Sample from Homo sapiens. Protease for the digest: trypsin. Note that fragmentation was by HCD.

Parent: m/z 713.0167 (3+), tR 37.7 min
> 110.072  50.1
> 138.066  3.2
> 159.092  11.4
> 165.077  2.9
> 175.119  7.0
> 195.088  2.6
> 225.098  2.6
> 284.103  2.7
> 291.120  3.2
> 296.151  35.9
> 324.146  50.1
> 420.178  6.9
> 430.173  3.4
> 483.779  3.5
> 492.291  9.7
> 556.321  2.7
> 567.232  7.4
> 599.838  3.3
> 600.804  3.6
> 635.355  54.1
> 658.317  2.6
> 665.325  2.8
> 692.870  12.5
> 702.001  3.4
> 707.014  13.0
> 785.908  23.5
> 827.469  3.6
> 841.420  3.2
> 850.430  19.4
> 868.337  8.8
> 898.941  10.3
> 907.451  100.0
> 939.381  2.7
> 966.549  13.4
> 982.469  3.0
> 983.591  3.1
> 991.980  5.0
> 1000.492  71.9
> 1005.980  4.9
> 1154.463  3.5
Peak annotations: y1 175.119, y8++ 492.291, y9++ 556.321, y10++ 599.838, y11++ 635.355, y12++ 692.870, y13++ 785.908, y14++ 850.430, y15++ 907.451, y16++ 1000.492, b2 324.146, b4 567.232, b6 868.337, b7 939.381, b9 1154.463, y8-NH3 966.549, y8-NH3++ 483.779, y14-H2O++ 841.420, y15-NH3++ 898.941, y16-NH3++ 991.980, b3-H2O 420.178, a2 296.151, prec-H2O+++ 707.014, WNE internal 430.173, H immonium 110.072, W immonium 159.092
Candidate peptides:
#1 HWNEWDASQPQLQSVRR | 0.99
Formula: C93H137N31O28
Backbone bonds with an ion: 10 of 16
Protein: Beta-crystallin B3 (CRYBB3, P26998)
Residues: 180-196
Species: Homo sapiens
Measured neutral mass: 2136.028 Da
Order not fixed by the main ion series: P10-R16